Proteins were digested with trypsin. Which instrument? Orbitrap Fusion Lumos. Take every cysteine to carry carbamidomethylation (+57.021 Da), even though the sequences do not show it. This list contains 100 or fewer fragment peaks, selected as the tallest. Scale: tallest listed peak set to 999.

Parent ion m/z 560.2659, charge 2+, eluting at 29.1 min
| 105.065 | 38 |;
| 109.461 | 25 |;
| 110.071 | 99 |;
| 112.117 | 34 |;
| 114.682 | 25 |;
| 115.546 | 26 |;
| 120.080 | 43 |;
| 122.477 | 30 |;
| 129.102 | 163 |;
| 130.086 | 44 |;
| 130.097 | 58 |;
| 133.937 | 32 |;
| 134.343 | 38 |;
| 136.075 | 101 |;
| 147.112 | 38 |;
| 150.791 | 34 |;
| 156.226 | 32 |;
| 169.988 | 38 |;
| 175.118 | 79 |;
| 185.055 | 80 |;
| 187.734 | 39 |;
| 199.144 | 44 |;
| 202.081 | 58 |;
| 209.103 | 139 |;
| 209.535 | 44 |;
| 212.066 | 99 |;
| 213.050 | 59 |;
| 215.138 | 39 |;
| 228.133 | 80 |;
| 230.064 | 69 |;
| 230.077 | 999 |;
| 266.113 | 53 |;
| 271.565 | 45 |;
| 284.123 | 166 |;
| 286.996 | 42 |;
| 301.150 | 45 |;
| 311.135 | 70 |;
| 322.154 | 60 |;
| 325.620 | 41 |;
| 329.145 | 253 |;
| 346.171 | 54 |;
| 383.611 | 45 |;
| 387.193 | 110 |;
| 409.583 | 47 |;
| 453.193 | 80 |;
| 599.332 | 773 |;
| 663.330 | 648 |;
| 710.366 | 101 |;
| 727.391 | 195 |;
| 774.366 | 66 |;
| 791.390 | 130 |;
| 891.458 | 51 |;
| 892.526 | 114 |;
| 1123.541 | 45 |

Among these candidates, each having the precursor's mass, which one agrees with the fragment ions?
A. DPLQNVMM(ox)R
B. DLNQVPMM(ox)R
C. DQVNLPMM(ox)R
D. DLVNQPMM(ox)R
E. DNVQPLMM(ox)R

Answer: E
Ion types: b and y; matched: 3 for A, 3 for B, 4 for C, 3 for D and 7 for E.

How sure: high, 95%
Next best: DNVQPLM(ox)MR (very low, 5%)
What each peak is (top candidate): y(1) at 175.118; y(2) at 322.154; y(3) at 453.193; y(5) at 663.330; y(6) at 791.390; b(2) at 230.077; b(3) at 329.145; y(5)-CH4SO at 599.332; y(6)-CH4SO at 727.391; y(6)-NH3 at 774.366; b(2)-H2O at 212.066; b(2)-NH3 at 213.050; b(3)-H2O at 311.135; a(2) at 202.081; a(3) at 301.150; internal VQ at 228.133